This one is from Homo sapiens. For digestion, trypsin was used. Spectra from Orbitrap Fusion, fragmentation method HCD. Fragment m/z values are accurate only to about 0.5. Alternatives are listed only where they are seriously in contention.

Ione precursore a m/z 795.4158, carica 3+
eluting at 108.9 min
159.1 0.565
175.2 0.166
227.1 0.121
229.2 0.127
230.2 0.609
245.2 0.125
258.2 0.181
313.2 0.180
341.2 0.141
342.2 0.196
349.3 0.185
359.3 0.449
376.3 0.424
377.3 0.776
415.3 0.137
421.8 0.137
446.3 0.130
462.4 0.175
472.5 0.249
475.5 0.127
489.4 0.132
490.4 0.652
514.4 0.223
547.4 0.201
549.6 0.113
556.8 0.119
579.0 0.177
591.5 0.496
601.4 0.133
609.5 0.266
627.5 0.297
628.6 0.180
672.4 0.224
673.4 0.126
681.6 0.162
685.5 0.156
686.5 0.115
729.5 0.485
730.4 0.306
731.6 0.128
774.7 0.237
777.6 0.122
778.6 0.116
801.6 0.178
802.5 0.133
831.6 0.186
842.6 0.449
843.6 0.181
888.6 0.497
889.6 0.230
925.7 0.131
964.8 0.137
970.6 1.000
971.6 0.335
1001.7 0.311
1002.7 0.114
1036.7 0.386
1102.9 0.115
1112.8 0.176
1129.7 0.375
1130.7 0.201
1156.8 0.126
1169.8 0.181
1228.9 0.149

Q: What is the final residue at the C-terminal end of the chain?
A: R = arginine.

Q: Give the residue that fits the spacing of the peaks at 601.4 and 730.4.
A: The gap is 129.0, which matches glutamate (E), residue mass 129.0.

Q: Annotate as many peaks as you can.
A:
175.2 y1 +R
359.3 y3 +PS
472.5 y4 +I
601.4 y5 +E
730.4 y6 +E
801.6 y7 +A
888.6 y8 +S
1001.7 y9 +L
1129.7 y10 +Q
1228.9 y11 +V
446.3 b2 +[+229.1629]-DT
672.4 b4 +PE
729.5 b5 +G
842.6 b6 +L
970.6 b7 +Q
1156.8 b8 +W
245.2 y2-NH3
159.1 immonium W
673.4 b4 iso1
731.6 y6 iso1
843.6 b6 iso1
889.6 y8 iso1
971.6 b7 iso1
1002.7 y9 iso1
1130.7 y10 iso1

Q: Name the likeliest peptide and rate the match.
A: [+229.1629]-DTPEGLQWVQLSAEEIPSR 0.99

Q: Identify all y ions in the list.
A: y1, y3, y4, y5, y6, y7, y8, y9, y10 and y11.

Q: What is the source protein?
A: Bromodomain adjacent to zinc finger domain protein 2A (BAZ2A, Q9UIF9), residues 626 to 644.